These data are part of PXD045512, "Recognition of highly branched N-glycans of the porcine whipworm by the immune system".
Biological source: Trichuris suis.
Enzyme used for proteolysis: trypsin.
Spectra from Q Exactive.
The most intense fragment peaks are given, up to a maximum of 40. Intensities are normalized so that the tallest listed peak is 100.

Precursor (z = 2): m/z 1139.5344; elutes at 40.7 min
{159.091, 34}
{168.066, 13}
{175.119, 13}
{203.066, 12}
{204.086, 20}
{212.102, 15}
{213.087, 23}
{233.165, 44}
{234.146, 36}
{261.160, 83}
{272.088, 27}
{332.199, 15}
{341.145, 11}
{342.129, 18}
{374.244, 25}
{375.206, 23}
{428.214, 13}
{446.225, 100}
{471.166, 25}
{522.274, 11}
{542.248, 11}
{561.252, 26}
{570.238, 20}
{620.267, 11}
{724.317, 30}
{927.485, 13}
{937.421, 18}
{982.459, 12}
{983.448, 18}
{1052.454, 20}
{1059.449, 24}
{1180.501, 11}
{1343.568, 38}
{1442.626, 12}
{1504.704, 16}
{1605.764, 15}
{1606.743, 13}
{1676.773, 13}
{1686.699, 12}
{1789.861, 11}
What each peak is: 446.225 y4; 261.160 b2; 233.165 a2; 1343.568 y11; 234.146 y2; 724.317 y6; 561.252 y5; 374.244 b3; 213.087 int(DP); 1052.454 y9; 937.421 y8; 332.199 int(LFA); 428.214 y4-H2O; 203.066 int(DS); 1442.626 y12; 1686.699 y14; 1180.501 y10
Peptide call: LFLFADEVYQDNVYDPDSK
Confidence: 99%
Chemical formula: C105H148N22O35; Calculated monoisotopic mass: 2277.0477 Da; Mass error: +2.9 ppm; Explained intensity: 57%; Cleavages seen: 12 of 18; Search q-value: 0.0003; Protein: alanine transaminase (M513_07294, A0A085M3H1); Protein positions: 419-437; Protein's organism: Trichuris suis; Neutral mass: 2277.054 Da; Residues whose order the peaks leave open: L1-F2, F4-A5, D6-E7, N12-V13, P16-D17, S18-K19